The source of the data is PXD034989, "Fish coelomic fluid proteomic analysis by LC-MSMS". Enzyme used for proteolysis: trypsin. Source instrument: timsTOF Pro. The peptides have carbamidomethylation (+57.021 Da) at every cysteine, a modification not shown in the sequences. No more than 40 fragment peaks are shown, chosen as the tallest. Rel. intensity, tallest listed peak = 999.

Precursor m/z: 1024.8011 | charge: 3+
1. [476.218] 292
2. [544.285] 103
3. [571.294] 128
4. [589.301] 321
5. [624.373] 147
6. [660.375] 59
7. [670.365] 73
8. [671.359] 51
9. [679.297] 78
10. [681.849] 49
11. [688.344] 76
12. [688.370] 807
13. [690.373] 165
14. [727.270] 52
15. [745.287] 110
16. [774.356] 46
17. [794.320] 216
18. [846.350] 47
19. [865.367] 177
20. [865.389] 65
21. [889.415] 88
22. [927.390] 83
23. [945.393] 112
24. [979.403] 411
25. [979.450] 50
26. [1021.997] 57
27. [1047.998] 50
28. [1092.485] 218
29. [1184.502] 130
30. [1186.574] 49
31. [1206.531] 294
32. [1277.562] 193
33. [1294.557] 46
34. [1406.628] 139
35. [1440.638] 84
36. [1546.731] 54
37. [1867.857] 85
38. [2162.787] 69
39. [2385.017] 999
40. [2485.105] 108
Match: M[Oxidation]GTAVLVPTAGGDMDLSYANLNADGTCWR (90%)
Theoretical neutral mass: 3071.3787 Da; Precursor error: +0.9 ppm; Share of listed intensity explained: 73%; Bonds covered: 12 of 28; From protein: Prostaglandin D2 synthase b, tandem duplicate 1 (LOC116038036, A0A8C9X7M2); Protein positions: 58-86; Precursor neutral mass: 3071.381 Da; Order not fixed by the main ion series: M1-V5, P8-D13, M14-S17, G25-R29
Fragment matches:
679.297: y5
794.320: y6 +D
865.367: y7 +A
979.403: y8 +N
1092.485: y9 +L
1206.531: y10 +N
1277.562: y11 +A
1440.638: y12 +Y
2385.017: y22
476.218: b5
589.301: b6 +L
688.370: b7 +V
1186.574: b13
1184.502: y22-NH3(2+)
571.294: b6-H2O
624.373: b7-CH4SO
670.365: b7-H2O
660.375: a7